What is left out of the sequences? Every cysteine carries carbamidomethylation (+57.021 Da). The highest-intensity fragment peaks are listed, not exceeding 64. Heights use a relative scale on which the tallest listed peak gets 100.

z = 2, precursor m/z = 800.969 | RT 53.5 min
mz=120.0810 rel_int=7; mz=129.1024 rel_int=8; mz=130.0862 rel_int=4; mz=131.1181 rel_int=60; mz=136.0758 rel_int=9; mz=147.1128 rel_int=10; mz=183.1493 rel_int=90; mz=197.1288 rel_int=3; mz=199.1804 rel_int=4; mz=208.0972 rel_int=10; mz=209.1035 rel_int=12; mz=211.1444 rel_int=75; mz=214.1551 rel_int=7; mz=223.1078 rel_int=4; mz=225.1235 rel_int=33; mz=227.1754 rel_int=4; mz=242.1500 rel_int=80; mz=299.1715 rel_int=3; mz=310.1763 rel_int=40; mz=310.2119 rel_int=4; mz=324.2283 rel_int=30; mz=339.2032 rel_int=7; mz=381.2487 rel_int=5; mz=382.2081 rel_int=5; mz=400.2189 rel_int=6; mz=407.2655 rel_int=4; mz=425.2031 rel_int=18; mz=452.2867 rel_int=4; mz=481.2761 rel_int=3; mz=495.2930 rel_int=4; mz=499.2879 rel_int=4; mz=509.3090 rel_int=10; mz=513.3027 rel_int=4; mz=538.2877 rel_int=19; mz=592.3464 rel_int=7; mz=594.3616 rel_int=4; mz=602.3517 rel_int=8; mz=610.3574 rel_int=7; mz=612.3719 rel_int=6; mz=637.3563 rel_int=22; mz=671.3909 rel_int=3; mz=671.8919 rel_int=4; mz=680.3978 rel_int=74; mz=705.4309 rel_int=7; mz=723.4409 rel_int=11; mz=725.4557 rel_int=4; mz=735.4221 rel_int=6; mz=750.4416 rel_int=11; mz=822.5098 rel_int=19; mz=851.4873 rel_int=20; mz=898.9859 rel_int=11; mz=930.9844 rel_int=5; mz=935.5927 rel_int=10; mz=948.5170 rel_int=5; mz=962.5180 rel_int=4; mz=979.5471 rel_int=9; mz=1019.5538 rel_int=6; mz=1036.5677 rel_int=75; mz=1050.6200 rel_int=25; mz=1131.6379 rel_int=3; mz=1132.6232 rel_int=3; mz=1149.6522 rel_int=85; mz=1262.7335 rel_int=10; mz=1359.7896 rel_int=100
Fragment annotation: 1359.7896 (y12), 183.1493 (internal PI-CO), 1149.6522 (y10), 242.1500 (b2), 1036.5677 (y9), 211.1444 (internal PI), 680.3978 (y12^2), 310.1763 (y2), 225.1235 (b2-NH3), 324.2283 (internal PIL), 637.3563 (y5), 538.2877 (y4), 425.2031 (y3), 147.1128 (y1), 509.3090 (internal PILGQ), 1262.7335 (y11), 979.5471 (y8), 136.0758 (imm(Y)), 129.1024 (y1-H2O), 610.3574 (internal PILGQT), 214.1551 (a2), 339.2032 (b3), 400.2189 (internal LGQT), 735.4221 (y13-H2O^2), 381.2487 (internal PILG), 130.0862 (y1-NH3), 452.2867 (b4), 227.1754 (internal IL), 199.1804 (internal IL-CO), 671.8919 (y12-H2O^2 13C), 962.5180 (y8-NH3), 299.1715 (internal LGQ), 1131.6379 (y10-H2O), 1132.6232 (y10-NH3), 671.3909 (y12-H2O^2), 481.2761 (y8-H2O^2)
Possible peptides: {"LQPILGQTIVIDYK": "99%"}
Modifications: none | Chemical formula: C75H125N17O21 | Bond coverage: 10 of 13 | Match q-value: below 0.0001 | Measured neutral mass: 1599.923 Da

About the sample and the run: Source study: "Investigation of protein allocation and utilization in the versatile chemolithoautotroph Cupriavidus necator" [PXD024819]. The sample comes from Cupriavidus necator H16. Recorded for this sample: strain: H16 (DSM 428); genome: GCA_000009285.2; material: whole cells; setting: chemostat steady state; medium: minimal medium, ammonium limitation (fructose carbon source); dilution rate: 0.25 per hour. Proteolytic enzyme: trypsin. Spectra from Q Exactive HF, fragmentation method HCD.